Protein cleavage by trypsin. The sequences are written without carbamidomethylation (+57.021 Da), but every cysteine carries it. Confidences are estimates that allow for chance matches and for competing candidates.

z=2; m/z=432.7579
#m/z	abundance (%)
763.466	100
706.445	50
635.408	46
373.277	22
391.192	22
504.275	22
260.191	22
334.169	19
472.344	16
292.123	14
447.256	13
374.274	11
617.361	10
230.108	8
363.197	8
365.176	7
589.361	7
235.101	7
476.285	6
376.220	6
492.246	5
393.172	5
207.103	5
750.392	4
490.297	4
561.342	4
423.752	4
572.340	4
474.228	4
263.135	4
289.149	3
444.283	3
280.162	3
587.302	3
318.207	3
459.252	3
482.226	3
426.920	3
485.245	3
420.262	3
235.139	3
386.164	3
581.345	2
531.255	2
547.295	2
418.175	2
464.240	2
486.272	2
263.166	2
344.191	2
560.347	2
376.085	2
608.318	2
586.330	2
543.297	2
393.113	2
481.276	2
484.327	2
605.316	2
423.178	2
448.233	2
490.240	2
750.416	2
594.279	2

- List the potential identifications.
  TGAYVILK [98%]

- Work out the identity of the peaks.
  230.108 b3+, 260.191 y2+, 263.135 int(YV), 318.207 y5++, 365.176 a4+, 373.277 y3+, 376.220 int(YVI), 391.192 int(GAYV), 393.172 b4+, 423.752 p-H2O++, 447.256 int(AYVI), 472.344 y4+, 474.228 b5-H2O+, 492.246 b5+, 605.316 b6+, 635.408 y5+, 706.445 y6+, 763.466 y7+

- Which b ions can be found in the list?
  b3, b4, b5 and b6.

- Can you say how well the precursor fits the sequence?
  The calculated m/z equals 432.7631; accordingly, the error equals -12.0 ppm.